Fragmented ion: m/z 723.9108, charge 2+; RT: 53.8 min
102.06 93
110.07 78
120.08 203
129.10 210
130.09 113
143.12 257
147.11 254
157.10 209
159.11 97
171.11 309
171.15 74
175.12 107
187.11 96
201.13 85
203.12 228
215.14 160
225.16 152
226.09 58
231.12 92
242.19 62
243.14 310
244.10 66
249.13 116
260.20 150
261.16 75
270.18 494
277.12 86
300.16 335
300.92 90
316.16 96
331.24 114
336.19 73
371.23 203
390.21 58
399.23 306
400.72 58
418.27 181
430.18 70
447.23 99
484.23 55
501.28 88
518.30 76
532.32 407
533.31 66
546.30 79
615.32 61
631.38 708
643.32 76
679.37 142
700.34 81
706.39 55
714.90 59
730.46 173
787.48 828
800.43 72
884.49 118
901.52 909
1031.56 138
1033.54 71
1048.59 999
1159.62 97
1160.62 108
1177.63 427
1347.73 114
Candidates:
* VGLEFNGVVNSALK (99%)
Mods: none; Elemental formula: C65H107N17O20; Precursor error: +13.3 ppm; Intensity explained: 82%; Cleavages seen: 13 of 13; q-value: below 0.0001; Precursor neutral mass: 1445.807 Da
Peak annotations:
y10: 1048.59
y9: 901.52
y8: 787.48
y6: 631.38
b3: 270.18
y11: 1177.63
y5: 532.32
internal GLE: 300.16
internal LE: 243.14
internal GL: 171.11
b4: 399.23
internal GL-CO: 143.12
y1: 147.11
a2: 129.10
b2: 157.10
imm. F: 120.08
a4: 371.23
y4: 418.27
y7: 730.46
internal LE-CO: 215.14
y2: 260.20
y10-NH3: 1031.56
y9-NH3: 884.49
internal EF-CO: 249.13
y3: 331.24
y13: 1347.73
y1-NH3: 130.09
y11-NH3: 1160.62
internal GLEF: 447.23
y11-H2O: 1159.62
imm. E: 102.06
internal EF: 277.12
b7-NH3: 700.34
b5: 546.30
a5: 518.30
b6-NH3: 643.32
a3: 242.19
prec-H2O++: 714.90
internal LEF: 390.21

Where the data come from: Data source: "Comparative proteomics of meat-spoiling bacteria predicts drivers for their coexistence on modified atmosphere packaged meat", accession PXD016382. Recorded for this sample: material: bacterial cells; medium: meat simulation medium; time: exponential growth phase. The proteins had been digested by trypsin. These are HCD spectra acquired on Q Exactive HF-X.